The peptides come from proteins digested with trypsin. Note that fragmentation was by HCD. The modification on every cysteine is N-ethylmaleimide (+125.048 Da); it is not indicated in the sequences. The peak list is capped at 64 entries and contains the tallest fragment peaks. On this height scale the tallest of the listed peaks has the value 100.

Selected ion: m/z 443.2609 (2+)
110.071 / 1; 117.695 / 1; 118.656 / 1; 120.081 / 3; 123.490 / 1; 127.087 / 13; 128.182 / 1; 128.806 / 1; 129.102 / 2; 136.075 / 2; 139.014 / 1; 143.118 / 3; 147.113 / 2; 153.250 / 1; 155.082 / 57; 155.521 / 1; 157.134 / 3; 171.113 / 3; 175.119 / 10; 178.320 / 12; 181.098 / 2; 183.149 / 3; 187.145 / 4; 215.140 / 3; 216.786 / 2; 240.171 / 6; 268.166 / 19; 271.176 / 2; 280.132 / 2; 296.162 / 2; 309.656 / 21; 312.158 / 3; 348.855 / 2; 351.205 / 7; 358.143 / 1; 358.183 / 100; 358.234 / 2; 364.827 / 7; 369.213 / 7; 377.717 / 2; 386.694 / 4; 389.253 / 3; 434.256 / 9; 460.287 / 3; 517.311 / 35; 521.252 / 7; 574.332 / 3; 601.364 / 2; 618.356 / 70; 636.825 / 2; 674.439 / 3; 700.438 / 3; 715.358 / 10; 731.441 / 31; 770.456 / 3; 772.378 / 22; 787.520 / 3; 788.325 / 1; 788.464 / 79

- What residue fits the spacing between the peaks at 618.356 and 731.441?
  The residue matching the gap of 113.085 is leucine or isoleucine (L/I), residue mass 113.084.

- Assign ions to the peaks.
  127.09: a2, 143.12: GI-CO internal, 155.08: b2, 171.11: GI internal, 175.12: y1, 187.15: IT-CO internal, 215.14: IT internal, 240.17: a3, 268.17: b3, 271.18: y2-NH3, 351.21: b4-H2O, 369.21: b4, 389.25: y3, 434.26: prec-H2O++, 460.29: y4, 517.31: y5, 618.36: y6, 731.44: y7, 770.46: y8-H2O, 788.46: y8

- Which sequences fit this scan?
  PGITGATIR (99%)

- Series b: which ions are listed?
  b2, b3 and b4.

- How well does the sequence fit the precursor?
  m/z calculated: 443.2613. Resulting error: -0.8 ppm.

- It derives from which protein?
  asparaginase (RHTO0S_03e10550g, A0A061ALT3, Rhodotorula toruloides), residues 289 to 297; it is shared, with other genes numbering 3.